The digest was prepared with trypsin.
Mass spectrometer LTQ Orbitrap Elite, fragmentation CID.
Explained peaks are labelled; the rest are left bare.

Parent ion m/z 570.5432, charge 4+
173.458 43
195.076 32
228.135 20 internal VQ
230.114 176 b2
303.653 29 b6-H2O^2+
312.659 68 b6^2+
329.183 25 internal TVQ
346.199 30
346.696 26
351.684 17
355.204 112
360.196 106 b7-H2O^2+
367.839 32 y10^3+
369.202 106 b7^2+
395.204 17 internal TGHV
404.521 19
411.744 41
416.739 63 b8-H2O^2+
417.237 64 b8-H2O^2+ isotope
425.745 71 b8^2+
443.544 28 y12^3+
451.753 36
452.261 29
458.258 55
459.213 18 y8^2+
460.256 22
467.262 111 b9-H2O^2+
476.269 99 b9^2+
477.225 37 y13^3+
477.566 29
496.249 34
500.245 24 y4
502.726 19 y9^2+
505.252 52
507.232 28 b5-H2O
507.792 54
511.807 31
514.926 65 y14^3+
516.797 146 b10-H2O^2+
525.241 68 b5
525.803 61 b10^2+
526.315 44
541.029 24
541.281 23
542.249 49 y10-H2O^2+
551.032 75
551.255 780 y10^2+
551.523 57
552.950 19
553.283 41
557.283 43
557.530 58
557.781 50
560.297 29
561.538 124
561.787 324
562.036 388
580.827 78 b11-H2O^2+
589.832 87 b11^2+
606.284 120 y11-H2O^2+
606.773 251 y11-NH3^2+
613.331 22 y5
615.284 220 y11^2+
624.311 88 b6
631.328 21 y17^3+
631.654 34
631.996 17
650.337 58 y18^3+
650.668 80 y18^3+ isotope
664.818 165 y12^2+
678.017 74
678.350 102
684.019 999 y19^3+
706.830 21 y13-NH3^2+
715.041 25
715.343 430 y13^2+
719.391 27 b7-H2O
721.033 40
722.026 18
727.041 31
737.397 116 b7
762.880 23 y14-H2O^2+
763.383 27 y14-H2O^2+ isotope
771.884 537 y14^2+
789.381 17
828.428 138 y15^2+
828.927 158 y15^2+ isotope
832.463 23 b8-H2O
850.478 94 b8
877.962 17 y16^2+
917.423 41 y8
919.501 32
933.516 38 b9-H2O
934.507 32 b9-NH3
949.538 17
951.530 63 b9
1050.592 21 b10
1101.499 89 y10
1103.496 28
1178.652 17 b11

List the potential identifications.
TQTGHVIITVQPSGSC[Carbamidomethyl]IEHSK
Confidence: 99%

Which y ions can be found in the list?
y4, y5, y8, y9, y10, y11, y12, y13, y14, y15, y16, y17, y18 and y19.